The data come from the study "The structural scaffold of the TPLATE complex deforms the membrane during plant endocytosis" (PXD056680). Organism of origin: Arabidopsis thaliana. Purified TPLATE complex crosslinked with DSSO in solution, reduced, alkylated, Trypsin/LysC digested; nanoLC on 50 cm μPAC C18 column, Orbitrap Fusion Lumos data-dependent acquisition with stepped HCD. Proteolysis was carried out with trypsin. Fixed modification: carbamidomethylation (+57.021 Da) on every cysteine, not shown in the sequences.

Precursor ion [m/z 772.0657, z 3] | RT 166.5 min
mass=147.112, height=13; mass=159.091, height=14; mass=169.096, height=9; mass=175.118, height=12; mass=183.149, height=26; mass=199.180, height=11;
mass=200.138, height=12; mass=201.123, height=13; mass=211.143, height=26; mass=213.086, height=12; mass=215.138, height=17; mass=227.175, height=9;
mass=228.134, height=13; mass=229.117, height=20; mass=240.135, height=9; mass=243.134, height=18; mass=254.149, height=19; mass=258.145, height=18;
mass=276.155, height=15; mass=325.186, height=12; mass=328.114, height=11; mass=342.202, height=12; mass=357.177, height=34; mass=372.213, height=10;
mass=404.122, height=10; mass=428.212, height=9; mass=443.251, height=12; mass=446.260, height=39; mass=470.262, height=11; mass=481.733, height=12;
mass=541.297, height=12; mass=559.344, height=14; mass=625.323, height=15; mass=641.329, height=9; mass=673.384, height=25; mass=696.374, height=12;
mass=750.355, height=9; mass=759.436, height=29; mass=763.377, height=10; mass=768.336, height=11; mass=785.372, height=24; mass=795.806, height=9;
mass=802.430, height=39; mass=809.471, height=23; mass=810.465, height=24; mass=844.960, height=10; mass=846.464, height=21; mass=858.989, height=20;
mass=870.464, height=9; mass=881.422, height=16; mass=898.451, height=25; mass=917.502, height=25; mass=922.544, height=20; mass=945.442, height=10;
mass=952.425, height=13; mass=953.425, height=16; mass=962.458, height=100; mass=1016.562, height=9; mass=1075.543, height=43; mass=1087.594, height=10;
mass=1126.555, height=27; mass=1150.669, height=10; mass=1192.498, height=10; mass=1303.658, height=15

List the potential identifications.
LENLAEDLLDLLCENLGLEK
Confidence: 99%

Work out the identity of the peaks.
{"y(1)": 147.112, "y(2)": 276.155, "y(4)": 446.260, "y(5)": 559.344, "y(6)": 673.384, "y(7)": 802.430, "y(8)": 962.458, "y(8)++": 481.733, "y(9)": 1075.543, "y(11)": 1303.658, "b(2)": 243.134, "b(3)": 357.177, "b(4)": 470.262, "b(5)": 541.297, "b(7)": 785.372, "b(8)": 898.451, "b(10)": 1126.555, "y(2)-H2O": 258.145, "y(3)-NH3": 372.213, "y(8)-NH3": 945.442, "b(7)-NH3": 768.336, "b(8)-NH3": 881.422, "a(2)": 215.138, "int(LL-CO)": 199.180, "int(NL-CO)": 200.138, "int(DL-CO)": 201.123, "int(LL)": 227.175, "int(NL)": 228.134, "int(DL)": 229.117, "int(DLL)": 342.202, "int(CEN)": 404.122, "int(ENLA)": 428.212}

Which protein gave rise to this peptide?
1-aminocyclopropane-1-carboxylate oxidase 2 (ACO2, Q41931), residues 124 to 143 (shared; other genes: 2).

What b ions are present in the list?
b2, b3, b4, b5, b7, b8 and b10.

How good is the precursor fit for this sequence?
The computed m/z is 772.0664; the error is therefore -0.9 ppm.

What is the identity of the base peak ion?
The ion observed at m/z 962.458 is y(8). It represents the last 8 residues (CENLGLEK), charge 1+.